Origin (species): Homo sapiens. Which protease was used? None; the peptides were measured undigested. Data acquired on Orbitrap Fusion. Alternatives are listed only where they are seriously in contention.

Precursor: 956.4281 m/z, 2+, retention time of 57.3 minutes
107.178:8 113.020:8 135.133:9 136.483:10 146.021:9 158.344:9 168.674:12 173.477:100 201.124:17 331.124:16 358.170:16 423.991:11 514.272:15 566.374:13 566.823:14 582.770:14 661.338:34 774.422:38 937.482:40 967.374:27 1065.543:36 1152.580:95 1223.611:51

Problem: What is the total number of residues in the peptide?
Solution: The peptide has 17 residues.

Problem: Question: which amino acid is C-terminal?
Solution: The residue is glutamine (Q).

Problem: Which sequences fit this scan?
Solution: DNESDQASGAYIFRPNQ
Probability: 99%

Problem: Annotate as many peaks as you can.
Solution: 358.170 is y3, 514.272 is y4, 661.338 is y5, 774.422 is y6, 937.482 is y7, 1065.543 is y9, 1152.580 is y10, 1223.611 is y11, 331.124 is a3